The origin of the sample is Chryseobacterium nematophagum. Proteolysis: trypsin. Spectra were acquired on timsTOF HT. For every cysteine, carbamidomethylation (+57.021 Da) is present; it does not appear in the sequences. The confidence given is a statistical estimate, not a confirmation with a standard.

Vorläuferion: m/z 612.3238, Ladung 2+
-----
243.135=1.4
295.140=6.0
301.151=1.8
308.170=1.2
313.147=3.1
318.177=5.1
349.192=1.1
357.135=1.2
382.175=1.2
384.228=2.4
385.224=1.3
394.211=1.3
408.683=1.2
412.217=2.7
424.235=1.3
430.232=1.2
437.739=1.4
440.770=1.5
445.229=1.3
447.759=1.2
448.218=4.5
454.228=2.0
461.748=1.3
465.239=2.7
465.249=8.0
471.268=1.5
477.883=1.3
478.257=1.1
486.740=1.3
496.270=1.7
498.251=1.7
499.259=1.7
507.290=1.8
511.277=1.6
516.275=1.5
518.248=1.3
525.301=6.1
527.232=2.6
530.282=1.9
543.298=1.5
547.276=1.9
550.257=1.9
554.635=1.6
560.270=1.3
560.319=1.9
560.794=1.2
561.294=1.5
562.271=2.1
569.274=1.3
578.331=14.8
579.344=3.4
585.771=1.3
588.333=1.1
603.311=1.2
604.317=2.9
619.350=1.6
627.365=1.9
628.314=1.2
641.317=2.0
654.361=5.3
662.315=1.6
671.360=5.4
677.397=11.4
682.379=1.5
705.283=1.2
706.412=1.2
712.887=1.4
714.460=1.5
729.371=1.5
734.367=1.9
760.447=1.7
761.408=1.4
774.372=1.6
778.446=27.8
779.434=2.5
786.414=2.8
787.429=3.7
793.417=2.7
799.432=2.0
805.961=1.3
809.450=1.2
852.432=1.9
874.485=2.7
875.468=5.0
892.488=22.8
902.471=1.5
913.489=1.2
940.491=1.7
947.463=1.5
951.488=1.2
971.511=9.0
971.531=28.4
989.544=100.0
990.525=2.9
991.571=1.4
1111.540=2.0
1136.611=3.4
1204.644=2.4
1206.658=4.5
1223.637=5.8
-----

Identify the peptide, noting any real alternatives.
SFPNTVLFNGK
Confidence: very high, 99%

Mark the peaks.
  318.177 y3
  465.249 y4
  578.331 y5
  677.397 y6
  778.446 y7
  892.488 y8
  989.544 y9
  1136.611 y10
  301.151 y3-NH3
  448.218 y4-NH3
  874.485 y8-H2O
  875.468 y8-NH3
  437.739 y8-H2O(2+)
  971.531 y9-H2O
  628.314 b6-H2O
  1223.637 precursor
  412.217 int. PNTV
  525.301 int. PNTVL

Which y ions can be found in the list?
y3, y4, y5, y6, y7, y8, y9 and y10.